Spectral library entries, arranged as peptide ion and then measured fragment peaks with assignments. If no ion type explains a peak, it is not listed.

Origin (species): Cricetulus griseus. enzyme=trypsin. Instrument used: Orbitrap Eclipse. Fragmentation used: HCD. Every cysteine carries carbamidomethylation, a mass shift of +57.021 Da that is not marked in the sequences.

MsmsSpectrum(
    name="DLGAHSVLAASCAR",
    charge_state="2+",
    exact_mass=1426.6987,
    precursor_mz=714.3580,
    masses=[158.093,175.119,201.124,209.103,225.098,229.119,230.114,246.157,266.125,286.140,353.157,357.177,379.209,406.188,437.250,466.241,476.226,493.219,494.236,527.267,536.273,553.273,562.786,563.258,564.257,571.791,581.269,591.297,600.302,635.294,647.838,652.342,656.844,662.327,680.336,705.352,748.377,775.409,793.420,847.446,864.458,916.469,934.477,1022.521,1071.536,1142.577,1199.596],
    heights=[23,125,120,30,72,78,58,24,36,201,22,58,23,34,23,217,23,98,283,203,544,29,24,64,197,66,202,54,231,371,41,36,295,162,137,450,580,22,126,388,80,33,999,29,295,24,64],
    annotation=["y1-NH3","y1","a2","internal-AH","internal-HS","b2","internal-AAS","y2","internal-GAH","b3","internal-GAHS","b4","internal-LGAH","y3","internal-HSVL","a5","b5-H2O","y4","b5","y10-H2O 2+","y10 2+","a6","y11-H2O 2+","b6-H2O","y5","y11 2+","b6","y12-H2O 2+","y12 2+","y6","y13-H2O 2+","a7","y13 2+","b7-H2O","b7","p-H2O 2+","y7","b8-H2O","b8","y8","b9","y9-H2O","y9","b11","y10","y11","y12"]
)
Estimated confidence: high